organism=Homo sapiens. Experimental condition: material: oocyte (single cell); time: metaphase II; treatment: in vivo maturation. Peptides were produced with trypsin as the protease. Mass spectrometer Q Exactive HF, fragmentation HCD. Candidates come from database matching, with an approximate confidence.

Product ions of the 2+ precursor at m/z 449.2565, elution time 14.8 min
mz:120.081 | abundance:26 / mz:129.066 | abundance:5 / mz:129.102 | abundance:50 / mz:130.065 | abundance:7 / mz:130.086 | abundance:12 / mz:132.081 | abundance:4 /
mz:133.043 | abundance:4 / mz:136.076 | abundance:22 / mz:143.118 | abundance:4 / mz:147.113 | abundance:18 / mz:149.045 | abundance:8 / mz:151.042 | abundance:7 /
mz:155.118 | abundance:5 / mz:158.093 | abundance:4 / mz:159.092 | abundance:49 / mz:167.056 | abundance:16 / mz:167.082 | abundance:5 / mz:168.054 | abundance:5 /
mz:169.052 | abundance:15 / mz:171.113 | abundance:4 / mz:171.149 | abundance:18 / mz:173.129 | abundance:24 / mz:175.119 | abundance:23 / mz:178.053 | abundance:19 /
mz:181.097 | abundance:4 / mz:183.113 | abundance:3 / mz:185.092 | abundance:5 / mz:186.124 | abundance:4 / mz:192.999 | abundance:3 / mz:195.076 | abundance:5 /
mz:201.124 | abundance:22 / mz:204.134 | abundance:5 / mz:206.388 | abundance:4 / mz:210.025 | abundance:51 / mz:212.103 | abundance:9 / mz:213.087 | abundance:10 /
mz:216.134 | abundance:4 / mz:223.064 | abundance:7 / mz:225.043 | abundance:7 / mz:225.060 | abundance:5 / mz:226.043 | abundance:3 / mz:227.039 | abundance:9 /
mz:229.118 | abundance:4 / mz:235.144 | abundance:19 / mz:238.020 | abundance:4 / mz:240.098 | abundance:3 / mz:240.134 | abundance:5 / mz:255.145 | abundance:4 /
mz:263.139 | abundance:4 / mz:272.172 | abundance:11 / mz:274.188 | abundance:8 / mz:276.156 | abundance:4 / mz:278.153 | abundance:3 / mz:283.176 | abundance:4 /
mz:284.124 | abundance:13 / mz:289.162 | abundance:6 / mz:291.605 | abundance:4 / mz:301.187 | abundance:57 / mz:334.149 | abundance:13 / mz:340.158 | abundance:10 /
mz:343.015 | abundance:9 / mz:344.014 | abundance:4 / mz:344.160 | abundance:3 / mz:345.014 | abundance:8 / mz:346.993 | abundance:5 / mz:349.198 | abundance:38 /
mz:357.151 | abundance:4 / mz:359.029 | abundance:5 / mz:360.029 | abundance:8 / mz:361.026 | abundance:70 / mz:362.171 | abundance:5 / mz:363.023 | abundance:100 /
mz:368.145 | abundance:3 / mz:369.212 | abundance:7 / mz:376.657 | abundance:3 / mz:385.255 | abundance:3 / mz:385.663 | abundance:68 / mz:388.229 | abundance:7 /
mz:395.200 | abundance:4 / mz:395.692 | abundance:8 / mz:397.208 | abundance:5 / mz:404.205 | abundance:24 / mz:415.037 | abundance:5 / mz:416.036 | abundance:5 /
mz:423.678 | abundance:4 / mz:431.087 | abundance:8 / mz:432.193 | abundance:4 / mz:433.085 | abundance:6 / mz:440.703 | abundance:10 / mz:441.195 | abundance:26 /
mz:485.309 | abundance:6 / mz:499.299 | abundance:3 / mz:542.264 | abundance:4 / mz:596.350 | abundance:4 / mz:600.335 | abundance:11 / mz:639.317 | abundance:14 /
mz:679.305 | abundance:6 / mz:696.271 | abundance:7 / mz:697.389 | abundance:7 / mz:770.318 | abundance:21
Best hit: LSPDAIPGK - 0.99
Mods: none | Precursor mass error: +1.9 ppm | Backbone bonds with an ion: 6 of 8 | Species: Homo sapiens | Order not shown by the fragments: L1-S2, A5-I6
What each peak is:
* 129.10 = y1-H2O
* 130.09 = y1-NH3
* 147.11 = y1
* 173.13 = a2
* 183.11 = b2-H2O
* 186.12 = y2-H2O
* 201.12 = b2
* 204.13 = y2
* 283.18 = y3-H2O
* 301.19 = y3
* 349.20 = y7^2
* 485.31 = y5
* 600.34 = y6
* 697.39 = y7